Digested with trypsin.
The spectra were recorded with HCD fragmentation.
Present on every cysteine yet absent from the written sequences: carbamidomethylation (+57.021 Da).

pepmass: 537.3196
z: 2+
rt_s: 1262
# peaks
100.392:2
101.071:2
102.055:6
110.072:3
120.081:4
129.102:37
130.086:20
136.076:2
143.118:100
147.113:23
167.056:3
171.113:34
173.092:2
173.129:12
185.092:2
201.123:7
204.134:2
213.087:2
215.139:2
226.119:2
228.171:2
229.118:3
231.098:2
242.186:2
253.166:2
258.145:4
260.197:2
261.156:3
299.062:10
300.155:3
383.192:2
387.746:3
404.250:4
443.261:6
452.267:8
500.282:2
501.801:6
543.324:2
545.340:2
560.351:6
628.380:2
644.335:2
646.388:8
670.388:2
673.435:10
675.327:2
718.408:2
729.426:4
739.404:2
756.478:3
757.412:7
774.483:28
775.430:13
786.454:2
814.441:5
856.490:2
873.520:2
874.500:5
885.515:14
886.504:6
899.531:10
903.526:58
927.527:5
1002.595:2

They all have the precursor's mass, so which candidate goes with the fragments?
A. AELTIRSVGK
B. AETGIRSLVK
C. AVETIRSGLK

C fits best.

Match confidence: 99%
Peaks accounted for: 102.055 = Imm-E, 129.102 = y1-H2O, 130.086 = y1-NH3, 143.118 = a2, 147.113 = y1, 171.113 = b2, 201.123 = int. VE-CO, 213.087 = int. ET-H2O, 215.139 = int. TI, 229.118 = int. VE, 231.098 = int. ET, 242.186 = y2-H2O, 258.145 = int. SGL, 260.197 = y2, 300.155 = b3, 383.192 = b4-H2O, 387.746 = y7 2+, 404.250 = y4, 443.261 = y8-H2O 2+, 452.267 = y8 2+, 500.282 = int. ETIR, 501.801 = y9 2+, 543.324 = y5-NH3, 560.351 = y5, 670.388 = b6, 673.435 = y6, 739.404 = b7-H2O, 756.478 = y7-H2O, 774.483 = y7, 814.441 = b8, 885.515 = y8-H2O, 886.504 = y8-NH3, 899.531 = a9, 903.526 = y8, 927.527 = b9, 1002.595 = y9